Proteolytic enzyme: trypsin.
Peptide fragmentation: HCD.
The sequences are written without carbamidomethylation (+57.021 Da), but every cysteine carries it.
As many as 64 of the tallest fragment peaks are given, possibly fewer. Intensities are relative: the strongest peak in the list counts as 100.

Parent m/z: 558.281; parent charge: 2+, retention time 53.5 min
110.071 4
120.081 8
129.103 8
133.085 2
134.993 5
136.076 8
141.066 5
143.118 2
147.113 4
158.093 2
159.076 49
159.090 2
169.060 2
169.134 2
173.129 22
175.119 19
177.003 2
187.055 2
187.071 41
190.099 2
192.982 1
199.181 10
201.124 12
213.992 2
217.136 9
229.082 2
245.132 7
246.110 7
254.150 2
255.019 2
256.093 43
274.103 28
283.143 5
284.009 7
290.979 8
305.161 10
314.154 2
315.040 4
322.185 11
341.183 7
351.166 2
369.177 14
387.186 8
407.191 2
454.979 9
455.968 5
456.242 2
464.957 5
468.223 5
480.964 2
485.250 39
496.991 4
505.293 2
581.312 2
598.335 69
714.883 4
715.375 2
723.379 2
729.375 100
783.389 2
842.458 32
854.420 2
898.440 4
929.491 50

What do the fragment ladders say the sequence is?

The precursor's neutral mass is 1114.547 Da, given m/z 558.281 and charge 2+.

Start at 19.018 (water plus a proton) and follow the y series from the C-terminus:
y1 175.119: +156.101 = R
y2 322.185: +147.066 = F
y3 485.250: +163.065 = Y
y4 598.335: +113.085 = L/I
y5 729.375: +131.040 = M
y6 842.458: +113.083 = L/I
y7 929.491: +87.033 = S
From the final y ion to the full peptide (MH+): 186.06 = possibly W, or A + D, or E + G

From the N-terminus, the b series, with one proton (1.007) as its origin:
b? 187.071: +186.064 = possibly W, or A + D, or E + G
b? 274.103: +87.032 = S
b? 387.186: +113.083 = L/I

From these steps alone: <186.064>SLMLYFR. Each L may be isoleucine.

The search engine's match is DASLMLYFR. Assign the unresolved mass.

DA accounts for the 186.064 gap (calc. 186.064).
The whole peptide comes to 1114.548 Da, against 1114.547 measured.

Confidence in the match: 0.99
Ion assignments: y5 at 729.38; y4 at 598.34; y7 at 929.49; a2 at 159.08; b3-18 at 256.09; b2 at 187.07; y3 at 485.25; y6 at 842.46; b3 at 274.10; SL-28 internal at 173.13; y1 at 175.12; b4-18 at 369.18; SL internal at 201.12; y2 at 322.19; y2-17 at 305.16; LM-28 internal at 217.14; b4 at 387.19; imm(F) at 120.08; imm(Y) at 136.08; a3 at 246.11; LM internal at 245.13; y3-17 at 468.22; y1-17 at 158.09; y7-18(2+) at 456.24; b2-18 at 169.06; y4-17 at 581.31